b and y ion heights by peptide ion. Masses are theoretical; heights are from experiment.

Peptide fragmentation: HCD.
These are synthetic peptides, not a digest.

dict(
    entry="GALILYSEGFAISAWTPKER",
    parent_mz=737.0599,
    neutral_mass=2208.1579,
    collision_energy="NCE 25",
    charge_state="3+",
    mz_array=[175.12, 242.15, 355.23, 468.32, 529.31, 630.36, 681.86, 746.38, 789.90, 816.44, 871.43, 887.47, 927.97, 974.51, 984.51, 1041.06, 1087.59, 1158.63],
    intensity_array=[59, 382, 251, 125, 78, 64, 119, 156, 486, 75, 999, 41, 934, 184, 215, 36, 50, 80],
    ion=["y1", "b3", "b4", "b5", "y4", "y5", "y12^2+", "y13^2+", "y14^2+", "y6", "y15^2+", "y7", "y16^2+", "y8", "y17^2+", "y18^2+", "y9", "y10"]
)

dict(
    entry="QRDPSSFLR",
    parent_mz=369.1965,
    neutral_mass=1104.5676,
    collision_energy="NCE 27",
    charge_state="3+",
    mz_array=[143.09, 175.12, 200.60, 218.14, 249.13, 261.66, 285.17, 288.20, 292.64, 353.70, 400.19, 435.27, 489.26, 497.25, 522.30, 584.28, 609.34, 671.31, 706.39, 821.42],
    intensity_array=[3, 281, 111, 46, 36, 19, 40, 478, 17, 32, 536, 543, 43, 125, 999, 105, 179, 46, 92, 10],
    ion=["b2^2+", "y1", "b3^2+", "y3^2+", "b4^2+", "y4^2+", "b2", "y2", "b5^2+", "y6^2+", "b3", "y3", "y8^2+", "b4", "y4", "b5", "y5", "b6", "y6", "y7"]
)

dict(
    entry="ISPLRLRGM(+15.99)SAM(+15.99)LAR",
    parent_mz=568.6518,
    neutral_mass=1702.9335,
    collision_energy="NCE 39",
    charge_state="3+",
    mz_array=[175.12, 201.12, 246.16, 359.24, 418.78, 447.29, 564.32, 567.36, 577.31, 599.84, 664.34, 673.36, 703.89, 729.90],
    intensity_array=[999, 324, 201, 143, 89, 29, 75, 65, 162, 101, 71, 82, 81, 41],
    ion=["y1", "b2", "y2", "y3", "b7^2+", "b8^2+", "b10^2+", "b5", "y5", "b11^2+", "y6", "b12^2+", "y12^2+", "b13^2+"]
)

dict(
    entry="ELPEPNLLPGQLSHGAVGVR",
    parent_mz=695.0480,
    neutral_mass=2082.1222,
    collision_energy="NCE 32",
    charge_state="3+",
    mz_array=[175.12, 243.13, 274.19, 331.21, 340.19, 348.20, 391.72, 430.28, 448.26, 469.23, 501.31, 512.29, 540.80, 558.34, 589.33, 645.87, 695.39, 702.41, 759.43, 782.43, 807.96, 872.48, 895.51, 921.01, 1003.55, 1023.57, 1060.57, 1080.59, 1177.64, 1290.73, 1403.81, 1517.85, 1614.91],
    intensity_array=[44, 73, 2, 31, 19, 34, 19, 17, 14, 10, 13, 16, 46, 99, 999, 250, 73, 79, 50, 92, 338, 10, 40, 44, 8, 9, 2, 25, 482, 36, 8, 3, 3],
    ion=["y1", "b2", "y2", "y3", "b3", "y7^2+", "y8^2+", "y4", "y9^2+", "b4", "y5", "y10^2+", "y11^2+", "y6", "y12^2+", "y13^2+", "y7", "y14^2+", "y15^2+", "y8", "y16^2+", "y17^2+", "y9", "y18^2+", "b9", "y10", "b10", "y11", "y12", "y13", "y14", "y15", "y16"]
)

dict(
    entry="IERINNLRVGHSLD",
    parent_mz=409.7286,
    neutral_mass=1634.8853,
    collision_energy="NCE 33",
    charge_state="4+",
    mz_array=[134.04, 247.13, 399.24, 434.92, 448.75, 463.93, 508.27, 583.34, 651.87, 740.40],
    intensity_array=[700, 201, 146, 171, 98, 121, 317, 999, 380, 86],
    ion=["y1", "y2", "b3", "b11^3+", "y8^2+", "b12^3+", "y13^3+", "b10^2+", "b11^2+", "b6"]
)

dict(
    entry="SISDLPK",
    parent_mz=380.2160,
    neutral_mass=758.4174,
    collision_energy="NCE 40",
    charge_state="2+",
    mz_array=[147.11, 201.12, 244.17, 357.25, 559.31],
    intensity_array=[217, 105, 999, 110, 158],
    ion=["y1", "b2", "y2", "y3", "y5"]
)

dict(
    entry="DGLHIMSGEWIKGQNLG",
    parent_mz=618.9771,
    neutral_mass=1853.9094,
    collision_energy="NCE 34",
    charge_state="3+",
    mz_array=[173.06, 189.12, 212.10, 286.14, 365.22, 423.20, 536.28, 616.34, 667.32, 712.85, 729.43, 754.36, 776.88, 811.38, 833.90, 940.42, 1126.50, 1239.58],
    intensity_array=[67, 842, 93, 145, 78, 999, 790, 353, 489, 309, 171, 177, 539, 267, 603, 803, 419, 410],
    ion=["b2", "y2", "b4^2+", "b3", "y7^2+", "b4", "b5", "y6", "b6", "b13^2+", "y7", "b7", "b14^2+", "b8", "b15^2+", "b9", "b10", "b11"]
)